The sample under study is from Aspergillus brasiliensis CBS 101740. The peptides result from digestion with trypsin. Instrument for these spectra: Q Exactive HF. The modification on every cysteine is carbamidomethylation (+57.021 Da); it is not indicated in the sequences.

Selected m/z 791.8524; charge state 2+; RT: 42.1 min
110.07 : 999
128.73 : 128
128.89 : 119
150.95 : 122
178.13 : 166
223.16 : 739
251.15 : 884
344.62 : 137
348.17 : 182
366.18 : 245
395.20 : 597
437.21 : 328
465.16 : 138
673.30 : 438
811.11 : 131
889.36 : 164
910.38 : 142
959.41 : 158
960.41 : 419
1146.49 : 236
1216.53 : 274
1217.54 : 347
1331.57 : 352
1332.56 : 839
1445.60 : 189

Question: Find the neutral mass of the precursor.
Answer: The value is 1581.690 Da, the product of (m/z − 1.00728) and 2.

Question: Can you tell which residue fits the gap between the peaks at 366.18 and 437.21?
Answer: The match is alanine (A): gap 71.03, residue mass 71.04.

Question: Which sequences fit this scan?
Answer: HLDAWATDYN[Deamidated]GYR
Match probability: 99%

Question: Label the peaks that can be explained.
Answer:
110.07	imm. H
223.16	a2
251.15	b2
348.17	b3-H2O
366.18	b3
395.20	y3
437.21	b4
673.30	y5
889.36	y7
960.41	y8
1146.49	y9
1217.54	y10
1332.56	y11
1445.60	y12

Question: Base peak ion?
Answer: m/z 110.07: imm. H, the immonium ion of histidine.

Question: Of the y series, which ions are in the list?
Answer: y3, y5, y7, y8, y9, y10, y11 and y12.

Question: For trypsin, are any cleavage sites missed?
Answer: Count: 0.

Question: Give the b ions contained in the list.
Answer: b2, b3 and b4.